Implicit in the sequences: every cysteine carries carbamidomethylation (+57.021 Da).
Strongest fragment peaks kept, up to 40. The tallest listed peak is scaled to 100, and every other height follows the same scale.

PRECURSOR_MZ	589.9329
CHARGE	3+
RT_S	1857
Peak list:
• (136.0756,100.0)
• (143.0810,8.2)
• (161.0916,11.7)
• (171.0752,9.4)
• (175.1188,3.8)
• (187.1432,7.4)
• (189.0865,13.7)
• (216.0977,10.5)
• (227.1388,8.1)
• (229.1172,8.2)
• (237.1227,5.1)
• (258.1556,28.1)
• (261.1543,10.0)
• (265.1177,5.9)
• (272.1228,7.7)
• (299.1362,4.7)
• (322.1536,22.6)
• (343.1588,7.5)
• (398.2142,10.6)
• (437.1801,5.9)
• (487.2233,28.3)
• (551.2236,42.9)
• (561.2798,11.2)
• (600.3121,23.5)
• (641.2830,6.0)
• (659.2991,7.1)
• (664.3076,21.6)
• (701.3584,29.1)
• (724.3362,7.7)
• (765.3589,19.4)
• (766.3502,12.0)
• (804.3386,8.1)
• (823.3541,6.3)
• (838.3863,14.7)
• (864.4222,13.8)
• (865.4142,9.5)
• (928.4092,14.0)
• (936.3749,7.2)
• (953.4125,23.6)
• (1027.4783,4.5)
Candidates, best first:
1) STTSQATYYTINDM[Oxidation]R (99%)
Molecular formula: C73H114N20O29S; Monoisotopic mass: 1766.7781 Da; Matched intensity: 73%; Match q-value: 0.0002; Species: Sordaria macrospora; Order taken from the database: S1-T2, T3-Y8
Annotated peaks:
y_1	175.1188
y_2	322.1536
y_3	437.1801
y_4	551.2236
y_5	664.3076
y_6	765.3589
y_7	928.4092
b_2	189.0865
y_2-CH4SO	258.1556
y_4-CH4SO	487.2233
y_5-CH4SO	600.3121
y_6-CH4SO	701.3584
y_7-CH4SO	864.4222
y_8-CH4SO	1027.4783
b_2-H2O	171.0752
b_3-H2O	272.1228
b_7-H2O	659.2991
a_2	161.0916
internal SQ	216.0977
internal TY-CO	237.1227
internal TY	265.1177
internal IND	343.1588
immonium Y	136.0756

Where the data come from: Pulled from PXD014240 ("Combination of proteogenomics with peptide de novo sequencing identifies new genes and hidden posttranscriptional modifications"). The sample was taken from Sordaria macrospora. Experimental condition: strain: R19027 (wild type); genotype: wild type; genome: PRJNA391581; material: mycelium; time: 7 days; medium: BMM liquid medium; method: trypsin digestion, pH 8. Proteins were subjected to digestion with trypsin.